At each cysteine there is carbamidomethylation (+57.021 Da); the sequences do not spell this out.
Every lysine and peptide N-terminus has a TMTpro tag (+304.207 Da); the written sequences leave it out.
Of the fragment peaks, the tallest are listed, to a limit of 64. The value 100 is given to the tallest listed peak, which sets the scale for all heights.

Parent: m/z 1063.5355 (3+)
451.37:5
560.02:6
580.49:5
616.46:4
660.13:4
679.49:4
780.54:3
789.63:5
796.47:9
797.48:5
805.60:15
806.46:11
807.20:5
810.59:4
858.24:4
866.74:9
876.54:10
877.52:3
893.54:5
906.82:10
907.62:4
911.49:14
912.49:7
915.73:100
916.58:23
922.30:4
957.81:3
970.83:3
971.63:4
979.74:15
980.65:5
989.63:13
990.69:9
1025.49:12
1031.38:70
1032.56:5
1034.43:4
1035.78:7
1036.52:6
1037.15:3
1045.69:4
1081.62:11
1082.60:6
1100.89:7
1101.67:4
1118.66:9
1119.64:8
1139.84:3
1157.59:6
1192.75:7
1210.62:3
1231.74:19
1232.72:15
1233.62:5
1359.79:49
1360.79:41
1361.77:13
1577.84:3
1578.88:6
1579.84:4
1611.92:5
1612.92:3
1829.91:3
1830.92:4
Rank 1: TQDGVALEIQPLNS(+79.97)QEGLDSEEK
How sure: probable
Modified residues: phosphorylation on S14 | Explained intensity: 62% | Bond coverage: 13 of 22 | Observed mass: 3187.585 Da | Residues whose order the peaks leave open: T1-V5, P11-L12, N13-Q15, G17-L18, S20-E21
Interpreted peaks:
* 451.37 = y1
* 580.49 = y2
* 796.47 = y4
* 911.49 = y5
* 1081.62 = y7
* 1210.62 = y8
* 810.59 = y11(2+)
* 1829.91 = y13
* 915.73 = y13(2+)
* 979.74 = y14(2+)
* 805.60 = b5
* 876.54 = b6
* 989.63 = b7
* 1118.66 = b8
* 1231.74 = b9
* 1359.79 = b10
* 1139.84 = b18(2+)
* 893.54 = y5-H2O
* 971.63 = b7-H2O
* 1045.69 = b16-H2O(2+)
* 866.74 = y13-H3PO4(2+) or y12(2+)
* 906.82 = y13-H2O(2+) or y13-NH3(2+)
* 797.48 = y4 M+1
* 877.52 = b6 M+1
* 912.49 = y5 M+1
* 990.69 = b7 M+1
* 1082.60 = y7 M+1
* 1119.64 = b8 M+1
* 1232.72 = b9 M+1
* 1360.79 = b10 M+1
* 1830.92 = y13 M+1

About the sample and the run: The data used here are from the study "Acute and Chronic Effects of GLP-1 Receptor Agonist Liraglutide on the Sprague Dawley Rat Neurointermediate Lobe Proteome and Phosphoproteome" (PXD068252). In terms of species, the sample is from Rattus norvegicus. Cleavage enzyme: trypsin. Recorded with CID fragmentation (instrument: Orbitrap Fusion Lumos). Fragment tolerance: 0.5 m/z.